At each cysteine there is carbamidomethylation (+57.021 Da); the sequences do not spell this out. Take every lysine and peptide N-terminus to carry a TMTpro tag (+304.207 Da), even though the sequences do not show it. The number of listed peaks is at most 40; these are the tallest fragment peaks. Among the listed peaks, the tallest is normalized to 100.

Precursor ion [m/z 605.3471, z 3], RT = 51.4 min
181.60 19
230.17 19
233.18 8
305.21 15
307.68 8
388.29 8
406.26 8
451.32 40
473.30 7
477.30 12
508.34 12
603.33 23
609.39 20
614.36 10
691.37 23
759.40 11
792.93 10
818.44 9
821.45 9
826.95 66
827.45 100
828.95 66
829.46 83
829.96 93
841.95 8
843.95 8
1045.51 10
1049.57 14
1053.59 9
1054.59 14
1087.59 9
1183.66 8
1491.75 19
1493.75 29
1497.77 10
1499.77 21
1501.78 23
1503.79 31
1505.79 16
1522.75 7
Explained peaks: 451.32 [y1], 609.39 [y3], 1087.59 [y7], 406.26 [b1], 477.30 [b2], 614.36 [b3], 307.68 [b3++], 603.33 [b8++], 305.21 [intact tag]
Call: TAHIVLEDGTK + a sodium ion in place of a proton (+21.982 Da) (site open) (confidence 40%)

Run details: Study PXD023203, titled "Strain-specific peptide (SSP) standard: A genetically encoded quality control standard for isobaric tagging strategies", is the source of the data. Species: Mus musculus. Conditions of this sample: material: liver; mixed channels: liver from 8 mouse strains (129S1/SvImJ, A/J, C57BL/6J, CAST/EiJ, NOD/ShiLtJ, NZO/HlLtJ, PWK/PhJ, WSB/EiJ). The proteins were cleaved with trypsin. Data were collected with HCD fragmentation on Orbitrap Eclipse.